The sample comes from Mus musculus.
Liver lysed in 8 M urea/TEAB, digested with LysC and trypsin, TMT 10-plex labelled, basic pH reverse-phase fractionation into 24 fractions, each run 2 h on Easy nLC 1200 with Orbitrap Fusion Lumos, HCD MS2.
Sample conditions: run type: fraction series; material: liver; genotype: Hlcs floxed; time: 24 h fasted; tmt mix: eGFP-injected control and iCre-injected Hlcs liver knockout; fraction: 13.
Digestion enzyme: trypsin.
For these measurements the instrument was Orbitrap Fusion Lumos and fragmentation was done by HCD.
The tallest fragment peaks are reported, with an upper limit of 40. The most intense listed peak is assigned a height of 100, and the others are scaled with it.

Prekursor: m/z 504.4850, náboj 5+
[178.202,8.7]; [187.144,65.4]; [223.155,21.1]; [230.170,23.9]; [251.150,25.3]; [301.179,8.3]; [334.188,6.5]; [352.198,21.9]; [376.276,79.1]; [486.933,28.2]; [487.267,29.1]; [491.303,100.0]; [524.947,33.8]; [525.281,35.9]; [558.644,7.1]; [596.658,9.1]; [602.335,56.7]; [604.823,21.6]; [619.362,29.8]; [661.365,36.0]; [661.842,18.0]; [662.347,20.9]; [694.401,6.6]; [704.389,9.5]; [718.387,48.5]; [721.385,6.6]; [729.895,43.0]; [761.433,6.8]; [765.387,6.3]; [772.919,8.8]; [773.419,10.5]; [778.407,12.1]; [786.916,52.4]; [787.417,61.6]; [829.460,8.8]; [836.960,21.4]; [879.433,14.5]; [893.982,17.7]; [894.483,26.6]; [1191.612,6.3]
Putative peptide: TIHLSSIRPPRLEGDNIQDK[+229.1629], highly likely, 90%
Mods: a TMT 6/10/11-plex tag on K20
Theoretical neutral mass: 2517.3866 Da
Bond coverage: 6 of 19
From protein: Staphylococcal nuclease domain-containing protein 1 (Snd1, Q78PY7)
Protein's organism: Mus musculus
Identified fragments: y1 +K[+229.1629] (376.276), y2 +D (491.303), y3 +Q (619.362), b3 +TIH (352.198), b15^2+ (836.960), b16^2+ +N (893.982), y3-NH3 (602.335), y3-H2O^2+ (301.179), y5-NH3 (829.460), b3-H2O (334.188), a2 (187.144), intact tag (230.170), b16^2+ isotope (894.483)